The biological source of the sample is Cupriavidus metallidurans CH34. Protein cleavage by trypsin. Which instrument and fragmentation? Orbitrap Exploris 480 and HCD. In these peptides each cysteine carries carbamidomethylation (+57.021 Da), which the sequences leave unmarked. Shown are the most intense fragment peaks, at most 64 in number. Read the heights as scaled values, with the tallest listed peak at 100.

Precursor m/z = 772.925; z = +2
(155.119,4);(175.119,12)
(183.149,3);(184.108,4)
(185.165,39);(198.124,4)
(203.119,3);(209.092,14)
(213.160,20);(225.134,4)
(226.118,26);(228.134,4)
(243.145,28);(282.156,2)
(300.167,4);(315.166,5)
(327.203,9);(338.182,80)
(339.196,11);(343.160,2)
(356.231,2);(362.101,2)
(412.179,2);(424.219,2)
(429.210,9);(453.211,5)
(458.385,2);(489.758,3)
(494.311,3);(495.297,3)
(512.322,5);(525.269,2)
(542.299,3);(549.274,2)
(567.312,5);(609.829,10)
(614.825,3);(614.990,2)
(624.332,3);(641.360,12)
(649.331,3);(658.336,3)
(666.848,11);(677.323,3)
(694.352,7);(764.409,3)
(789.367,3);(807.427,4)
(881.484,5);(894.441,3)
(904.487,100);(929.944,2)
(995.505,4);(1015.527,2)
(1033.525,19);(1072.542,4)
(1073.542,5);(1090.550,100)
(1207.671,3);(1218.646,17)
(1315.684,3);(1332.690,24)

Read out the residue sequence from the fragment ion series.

At charge 2+, a precursor m/z of 772.925 gives a neutral mass of 1543.835 Da.

y ladder, read from the C-terminal end, beginning with water plus a proton (19.018):
y1 175.119: +156.101 = R
y2 338.182: +163.063 = Y
y3 453.211: +115.029 = D
y5 694.352: +241.141 = possibly L/I + Q (order not shown)
y6 807.427: +113.075 = L/I
y7 904.487: +97.060 = P
y8 1033.525: +129.038 = E
y9 1090.550: +57.025 = G
y10 1218.646: +128.096 = K
y11 1332.690: +114.044 = N
The gap from the last y ion to the whole peptide (MH+) is 212.15, which corresponds to possibly L/I + V (order not shown)

The b ions, taken from the N-terminus, build up from a proton (1.007):
b2 213.160: +212.153 = possibly L/I + V (order not shown)
b3 327.203: +114.043 = N
b5 512.322: +185.119 = possibly G + K (order not shown)
b6 641.360: +129.038 = E
b 1207.671: +566.311 = a gap (residues unknown)
Last b ion to whole peptide (MH+, less water): 319.16 = possibly R + Y (order not shown)

From these steps alone: {212.153}NKGEPL{241.141}DYR. I and L are not distinguished.

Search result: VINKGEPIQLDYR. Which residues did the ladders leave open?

The gap of 212.153 is VI, calculated 212.152.
The gap of 241.141 is QL, calculated 241.143.
Calculated mass 1543.836 Da; observed 1543.835 Da.

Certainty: confident, 99%
Annotated peaks: y(1) at 175.119, y(2) at 338.182, y(3) at 453.211, y(5) at 694.352, y(6) at 807.427, y(7) at 904.487, y(8) at 1033.525, y(9) at 1090.550, y(10) at 1218.646, y(10)(2+) at 609.829, y(11) at 1332.690, y(11)(2+) at 666.848, b(2) at 213.160, b(3) at 327.203, b(5) at 512.322, b(6) at 641.360, b(11) at 1207.671, y(5)-NH3 at 677.323, y(8)-H2O at 1015.527, y(9)-H2O at 1072.542, y(11)-NH3(2+) at 658.336, b(5)-H2O at 494.311, b(5)-NH3 at 495.297, b(6)-NH3 at 624.332, a(2) at 185.165, precursor-NH3(2+) at 764.409, int(IN) at 228.134, int(NK) at 243.145, int(NKG) at 300.167, int(KGE) at 315.166, int(INK) at 356.231, int(NKGE) at 429.210, int(PIQLD) at 567.312, y(9)-H2O iso1 at 1073.542